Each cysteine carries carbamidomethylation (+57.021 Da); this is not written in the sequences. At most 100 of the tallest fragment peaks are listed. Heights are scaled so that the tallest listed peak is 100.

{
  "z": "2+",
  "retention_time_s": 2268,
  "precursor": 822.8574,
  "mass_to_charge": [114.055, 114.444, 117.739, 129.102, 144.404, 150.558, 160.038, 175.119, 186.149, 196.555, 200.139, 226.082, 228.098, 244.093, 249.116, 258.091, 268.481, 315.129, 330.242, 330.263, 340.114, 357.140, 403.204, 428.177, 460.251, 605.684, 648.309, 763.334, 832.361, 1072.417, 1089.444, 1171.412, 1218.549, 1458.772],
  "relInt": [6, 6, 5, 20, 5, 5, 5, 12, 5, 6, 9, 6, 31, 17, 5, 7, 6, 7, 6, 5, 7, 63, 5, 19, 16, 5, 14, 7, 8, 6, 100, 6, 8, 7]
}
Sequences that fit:
* (ac)-ANEAKPCPCDIGDR, 99%
Modifications: acetylation on the N-terminus
Monoisotopic mass: 1643.7032 Da
Share of listed intensity explained: 71%
Backbone bonds with an ion: 8 of 13
From protein: Carboxymethylenebutenolidase homolog (CMBL, A0A671XEN8)
Residues: 2-15
Species: Sparus aurata
Residues whose order the peaks leave open: P6-C7, P8-D10, I11-D13
Assigned peaks:
- 114.055: b1
- 175.119: y1
- 200.139: int(AK)
- 226.082: int(NE-H2O)
- 228.098: b2
- 244.093: int(NE)
- 258.091: int(PC)
- 315.129: int(NEA)
- 340.114: b3-NH3
- 357.140: b3
- 428.177: b4
- 460.251: y4
- 832.361: y7
- 1072.417: y9-NH3
- 1089.444: y9

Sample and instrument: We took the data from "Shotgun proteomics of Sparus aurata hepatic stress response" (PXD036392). organism=Sparus aurata. Conditions of this sample: material: liver; trial: net handling; time: 45 days. Protease for the digest: trypsin. Recorded on Q Exactive.